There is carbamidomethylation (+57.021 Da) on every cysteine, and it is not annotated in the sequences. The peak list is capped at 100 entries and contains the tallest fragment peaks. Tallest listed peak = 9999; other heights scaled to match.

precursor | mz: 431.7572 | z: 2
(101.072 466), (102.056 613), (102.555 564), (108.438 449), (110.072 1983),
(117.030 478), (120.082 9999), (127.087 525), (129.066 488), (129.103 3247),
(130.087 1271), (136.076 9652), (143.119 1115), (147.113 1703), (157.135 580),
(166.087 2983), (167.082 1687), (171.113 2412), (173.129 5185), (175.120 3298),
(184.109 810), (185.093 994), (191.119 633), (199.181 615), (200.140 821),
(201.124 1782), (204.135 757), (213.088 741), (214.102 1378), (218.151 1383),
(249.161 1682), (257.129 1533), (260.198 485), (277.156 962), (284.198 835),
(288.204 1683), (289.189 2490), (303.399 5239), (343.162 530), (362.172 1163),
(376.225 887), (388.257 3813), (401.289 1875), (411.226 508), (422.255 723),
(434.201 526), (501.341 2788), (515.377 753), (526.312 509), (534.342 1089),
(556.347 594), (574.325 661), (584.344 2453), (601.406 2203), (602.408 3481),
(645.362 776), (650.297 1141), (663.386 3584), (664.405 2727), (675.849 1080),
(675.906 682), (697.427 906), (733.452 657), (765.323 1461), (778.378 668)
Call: [Formyl]-GIYIVAAK - fairly high, 85%
Calculated mass: 861.4960 Da | Mass error: +4.5 ppm | Explained intensity: 34% | From protein: HL08109p (Acaa, Q9VL70) | Position in protein: 7-14 | Organism: Drosophila melanogaster | Measured neutral mass: 861.500 Da | Order not shown by the fragments: G1-I2
Annotation:
147.113,y1 +K
218.151,y2 +A
289.189,y3 +A
388.257,y4 +V
501.341,y5 +I
664.405,y6 +Y
362.172,b3 +[Formyl]-GIY
574.325,b5 +IV
645.362,b6 +A
129.103,y1-H2O
130.087,y1-NH3
200.140,y2-H2O
201.124,y2-NH3
171.113,a2
284.198,IVA internal
376.225,YIV internal
136.076,immonium Y

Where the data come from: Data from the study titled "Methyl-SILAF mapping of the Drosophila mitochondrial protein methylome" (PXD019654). Derived from Drosophila melanogaster. The peptides result from digestion with trypsin. Fragmentation was carried out by HCD.